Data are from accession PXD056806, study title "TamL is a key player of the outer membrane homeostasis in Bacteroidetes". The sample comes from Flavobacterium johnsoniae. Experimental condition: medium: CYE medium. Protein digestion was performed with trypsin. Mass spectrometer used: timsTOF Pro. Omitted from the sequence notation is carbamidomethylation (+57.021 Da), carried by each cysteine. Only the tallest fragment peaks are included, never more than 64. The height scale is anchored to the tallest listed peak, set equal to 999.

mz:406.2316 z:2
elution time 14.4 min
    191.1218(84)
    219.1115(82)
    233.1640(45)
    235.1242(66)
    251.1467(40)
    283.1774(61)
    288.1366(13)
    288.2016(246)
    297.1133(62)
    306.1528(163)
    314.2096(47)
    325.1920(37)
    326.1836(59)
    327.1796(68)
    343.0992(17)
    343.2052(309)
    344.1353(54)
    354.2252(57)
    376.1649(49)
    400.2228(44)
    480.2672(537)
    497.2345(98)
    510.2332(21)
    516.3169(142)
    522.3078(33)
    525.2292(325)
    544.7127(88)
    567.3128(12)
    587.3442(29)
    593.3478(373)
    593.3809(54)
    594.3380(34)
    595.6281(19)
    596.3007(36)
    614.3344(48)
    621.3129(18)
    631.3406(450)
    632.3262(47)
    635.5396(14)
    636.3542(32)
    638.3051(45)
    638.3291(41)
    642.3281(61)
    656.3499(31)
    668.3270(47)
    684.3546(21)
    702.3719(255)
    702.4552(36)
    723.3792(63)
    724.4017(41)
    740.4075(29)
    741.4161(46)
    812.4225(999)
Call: AFLHPAR (very high, 98%)
PTMs: none; Monoisotopic mass: 810.4501 Da; Precursor mass error: -1.7 ppm; Intensity explained: 28%; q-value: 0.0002; Protein match: Type I restriction enzyme endonuclease subunit (Fjoh_4396, A5FBL4); Observed mass: 810.449 Da
Fragment assignments:
    191.1218(84) = none
    219.1115(82) = b(2)
    233.1640(45) = none
    235.1242(66) = none
    251.1467(40) = none
    283.1774(61) = none
    288.1366(13) = none
    288.2016(246) = none
    297.1133(62) = none
    306.1528(163) = internal-HPA
    314.2096(47) = none
    325.1920(37) = none
    326.1836(59) = y(3)-NH3
    327.1796(68) = none
    343.0992(17) = none
    343.2052(309) = y(3)
    344.1353(54) = none
    354.2252(57) = none
    376.1649(49) = none
    400.2228(44) = none
    480.2672(537) = y(4)
    497.2345(98) = none
    510.2332(21) = none
    516.3169(142) = none
    522.3078(33) = none
    525.2292(325) = none
    544.7127(88) = none
    567.3128(12) = none
    587.3442(29) = none
    593.3478(373) = y(5)
    593.3809(54) = none
    594.3380(34) = none
    595.6281(19) = none
    596.3007(36) = none
    614.3344(48) = none
    621.3129(18) = none
    631.3406(450) = none
    632.3262(47) = none
    635.5396(14) = none
    636.3542(32) = none
    638.3051(45) = none
    638.3291(41) = none
    642.3281(61) = none
    656.3499(31) = none
    668.3270(47) = none
    684.3546(21) = none
    702.3719(255) = none
    702.4552(36) = none
    723.3792(63) = y(6)-NH3
    724.4017(41) = none
    740.4075(29) = y(6)
    741.4161(46) = none
    812.4225(999) = none